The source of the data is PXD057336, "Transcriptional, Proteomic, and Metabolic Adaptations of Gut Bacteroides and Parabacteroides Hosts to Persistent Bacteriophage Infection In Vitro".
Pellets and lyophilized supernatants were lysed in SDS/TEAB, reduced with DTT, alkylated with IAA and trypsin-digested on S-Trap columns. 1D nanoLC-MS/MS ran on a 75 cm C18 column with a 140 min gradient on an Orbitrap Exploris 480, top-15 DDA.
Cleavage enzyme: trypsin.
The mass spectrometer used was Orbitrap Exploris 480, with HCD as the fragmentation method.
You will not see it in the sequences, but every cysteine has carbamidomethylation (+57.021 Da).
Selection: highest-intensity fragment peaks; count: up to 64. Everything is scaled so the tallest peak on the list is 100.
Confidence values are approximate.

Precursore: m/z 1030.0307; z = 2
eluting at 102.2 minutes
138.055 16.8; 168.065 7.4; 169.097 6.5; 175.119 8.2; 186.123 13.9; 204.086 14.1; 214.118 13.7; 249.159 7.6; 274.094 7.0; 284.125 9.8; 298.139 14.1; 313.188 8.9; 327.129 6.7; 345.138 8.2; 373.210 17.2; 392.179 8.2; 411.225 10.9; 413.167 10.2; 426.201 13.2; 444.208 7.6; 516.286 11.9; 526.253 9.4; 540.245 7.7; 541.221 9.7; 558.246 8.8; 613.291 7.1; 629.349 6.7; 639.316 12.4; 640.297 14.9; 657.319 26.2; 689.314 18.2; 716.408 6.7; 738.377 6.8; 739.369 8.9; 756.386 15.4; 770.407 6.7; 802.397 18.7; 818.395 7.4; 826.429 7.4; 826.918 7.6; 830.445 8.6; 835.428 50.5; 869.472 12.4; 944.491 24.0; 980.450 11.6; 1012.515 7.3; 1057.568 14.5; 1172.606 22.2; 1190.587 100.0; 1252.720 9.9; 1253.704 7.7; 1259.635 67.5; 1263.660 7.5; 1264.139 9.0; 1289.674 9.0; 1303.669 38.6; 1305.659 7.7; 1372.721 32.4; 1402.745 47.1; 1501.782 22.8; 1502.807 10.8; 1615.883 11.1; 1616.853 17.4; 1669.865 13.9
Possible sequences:
#1 AGDTVNVVLPLGNGFTMPEK, highly likely
Molecular formula: C91H147N23O29S; Calculated mass: 2058.0456 Da; Precursor mass error: +0.6 ppm; Matched intensity: 42%; Precursor neutral mass: 2058.047 Da
Assigned peaks: 186.123 [VN-28 internal], 214.118 [VN internal], 313.188 [VNV internal], 327.129 [b4-18], 345.138 [b4], 373.210 [y3], 426.201 [b5-18], 444.208 [b5], 540.245 [b6-18], 541.221 [b6-17], 558.246 [b6], 639.316 [b7-18], 640.297 [b7-17], 657.319 [b7], 738.377 [b8-18], 739.369 [b8-17], 756.386 [b8], 869.472 [b9], 980.450 [y9], 1190.587 [y11], 1289.674 [b14-18], 1303.669 [y12], 1402.745 [y13]
Probable co-eluting peptide: LYDPAEISDLNNSINNLR, charge 2, m/z 1031.02; its peaks: 175.119 [y1], 392.179 [b3], 516.286 [y4], 689.314 [b6], 716.408 [y6], 802.397 [b7], 830.445 [y7], 944.491 [y8], 1057.568 [y9], 1172.606 [y10], 1259.635 [y11], 1372.721 [y12]